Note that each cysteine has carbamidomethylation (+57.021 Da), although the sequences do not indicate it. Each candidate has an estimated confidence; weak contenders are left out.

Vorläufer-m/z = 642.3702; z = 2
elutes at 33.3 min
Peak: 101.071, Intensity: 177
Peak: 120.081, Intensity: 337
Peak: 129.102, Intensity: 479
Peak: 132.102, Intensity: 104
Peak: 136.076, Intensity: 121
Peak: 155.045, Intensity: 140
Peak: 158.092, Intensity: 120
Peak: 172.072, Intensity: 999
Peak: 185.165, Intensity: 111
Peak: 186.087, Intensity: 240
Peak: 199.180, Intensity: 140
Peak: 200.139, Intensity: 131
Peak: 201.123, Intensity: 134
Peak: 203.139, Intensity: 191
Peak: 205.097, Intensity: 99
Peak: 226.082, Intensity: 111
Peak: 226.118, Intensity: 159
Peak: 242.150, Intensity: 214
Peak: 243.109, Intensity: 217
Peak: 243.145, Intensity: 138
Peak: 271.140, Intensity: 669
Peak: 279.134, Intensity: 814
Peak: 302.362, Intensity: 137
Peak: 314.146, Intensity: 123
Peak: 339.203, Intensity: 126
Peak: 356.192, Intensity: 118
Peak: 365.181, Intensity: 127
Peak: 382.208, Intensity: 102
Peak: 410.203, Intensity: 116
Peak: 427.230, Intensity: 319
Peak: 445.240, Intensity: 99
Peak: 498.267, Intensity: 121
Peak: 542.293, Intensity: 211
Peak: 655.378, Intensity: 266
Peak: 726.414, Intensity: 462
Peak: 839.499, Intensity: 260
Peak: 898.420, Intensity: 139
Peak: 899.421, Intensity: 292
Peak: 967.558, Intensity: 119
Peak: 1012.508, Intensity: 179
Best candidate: AKQDVLAIQNAL
Conf.: firm, 99%
Mods: none
Elemental formula: C56H98N16O18
Matched intensity: 28%
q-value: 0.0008
Peptide ends: one end was not made by the enzyme
Fragment matches:
y1 132.102
y2 203.139
y4 445.240
b2 200.139
b5 542.293
b6 655.378
b7 726.414
b8 839.499
b9 967.558
y4-H2O 427.230
internal QNA 314.146
internal IQN 356.192
immonium Q 101.071

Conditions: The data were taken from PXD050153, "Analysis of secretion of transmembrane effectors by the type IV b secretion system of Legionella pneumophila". The sample derives from Legionella pneumophila. Digestion protease: trypsin. Acquisition details: instrument Q Exactive, fragmentation HCD.